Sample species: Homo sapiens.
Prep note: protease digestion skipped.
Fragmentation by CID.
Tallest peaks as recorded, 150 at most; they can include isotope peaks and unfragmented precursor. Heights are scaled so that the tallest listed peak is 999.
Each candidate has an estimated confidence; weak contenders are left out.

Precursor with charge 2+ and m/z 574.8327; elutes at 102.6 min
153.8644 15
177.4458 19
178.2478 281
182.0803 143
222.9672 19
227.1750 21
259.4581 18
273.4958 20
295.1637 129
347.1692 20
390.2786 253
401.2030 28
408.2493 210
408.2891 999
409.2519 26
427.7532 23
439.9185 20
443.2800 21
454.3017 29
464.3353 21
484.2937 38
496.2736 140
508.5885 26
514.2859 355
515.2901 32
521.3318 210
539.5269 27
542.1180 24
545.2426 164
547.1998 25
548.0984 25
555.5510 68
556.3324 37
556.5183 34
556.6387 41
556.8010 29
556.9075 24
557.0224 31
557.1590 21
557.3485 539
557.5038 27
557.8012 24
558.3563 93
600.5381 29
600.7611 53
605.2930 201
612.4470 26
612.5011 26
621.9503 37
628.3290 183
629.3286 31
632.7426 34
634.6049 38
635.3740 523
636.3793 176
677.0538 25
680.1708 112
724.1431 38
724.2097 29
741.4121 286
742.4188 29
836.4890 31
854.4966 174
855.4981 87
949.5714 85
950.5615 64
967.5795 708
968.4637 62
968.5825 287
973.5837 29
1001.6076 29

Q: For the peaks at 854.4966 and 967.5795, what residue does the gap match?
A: A difference of 113.0829 is observed; it matches leucine or isoleucine (L/I), residue mass 113.0841.

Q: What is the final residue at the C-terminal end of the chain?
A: Tyrosine (Y).

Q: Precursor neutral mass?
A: With 1.00728 as the proton mass, (m/z − 1.00728) × 2 = 1147.651 Da.

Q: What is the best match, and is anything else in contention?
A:
1. ALDTINILLY, 0.99

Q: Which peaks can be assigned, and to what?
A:
y1+ 182.0803
internal IL 227.1750
y2+ 295.1637
b4+ 401.2030
y3+ 408.2493
y3+ M+1 409.2519
internal INIL 454.3017
b5-H2O+ 496.2736
b5+ 514.2859
b5+ M+1 515.2901
y4+ 521.3318
b6+ 628.3290
b6+ M+1 629.3286
y5+ 635.3740
y5+ M+1 636.3793
b7+ 741.4121
b7+ M+1 742.4188
b8-H2O+ 836.4890
b8+ 854.4966
b8+ M+1 855.4981
b9-H2O+ 949.5714
b9-NH3+ 950.5615
b9+ 967.5795
b9+ M+1 968.5825

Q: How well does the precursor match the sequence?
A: Theory gives m/z 574.8317; the error is then +1.7 ppm.

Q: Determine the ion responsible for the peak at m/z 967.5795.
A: The signal at m/z 967.5795 corresponds to b9+, namely the first 9 residues (ALDTINILL), charge 1+.